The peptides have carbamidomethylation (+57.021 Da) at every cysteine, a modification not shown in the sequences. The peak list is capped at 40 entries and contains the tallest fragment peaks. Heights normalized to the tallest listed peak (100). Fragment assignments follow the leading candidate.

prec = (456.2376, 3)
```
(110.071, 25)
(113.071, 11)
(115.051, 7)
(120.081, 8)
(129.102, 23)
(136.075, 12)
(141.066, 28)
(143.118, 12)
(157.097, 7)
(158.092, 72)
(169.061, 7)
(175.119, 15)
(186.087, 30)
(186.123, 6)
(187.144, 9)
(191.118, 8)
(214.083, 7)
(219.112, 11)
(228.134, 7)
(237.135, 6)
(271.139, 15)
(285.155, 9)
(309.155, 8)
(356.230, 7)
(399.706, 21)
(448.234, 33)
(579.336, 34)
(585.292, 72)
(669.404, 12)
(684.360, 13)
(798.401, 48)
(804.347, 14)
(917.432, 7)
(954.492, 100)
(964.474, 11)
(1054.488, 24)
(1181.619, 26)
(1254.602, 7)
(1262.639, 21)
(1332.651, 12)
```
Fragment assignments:
954.49  y8
158.09  a2
585.29  y4
798.40  y6
448.23  y3
186.09  b2
1181.62  y11
110.07  imm. H
129.10  internal GV-CO
399.71  y6^2
175.12  y1
271.14  internal GVN
684.36  y5
285.16  internal GGIG
115.05  internal GG
228.13  internal GGI
169.06  b2-NH3
157.10  internal GV
237.14  internal VH
Match: NAGGIGVNVHCIR (99%)
Calculated monoisotopic mass: 1365.6936 Da | Precursor mass error: -1.9 ppm | Intensity explained: 67% | Cleavages seen: 7 of 12 | From protein: Ribonucleoside-diphosphate reductase (NEMVEDRAFT_v1g158066, A7RFW8) | Protein positions: 254-266 | Protein's organism: Nematostella vectensis

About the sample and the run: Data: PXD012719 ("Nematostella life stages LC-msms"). The sample material stems from Nematostella vectensis. The sample was digested using trypsin. For these measurements the instrument was Q Exactive. Note that fragments of known charge are reported as if singly charged.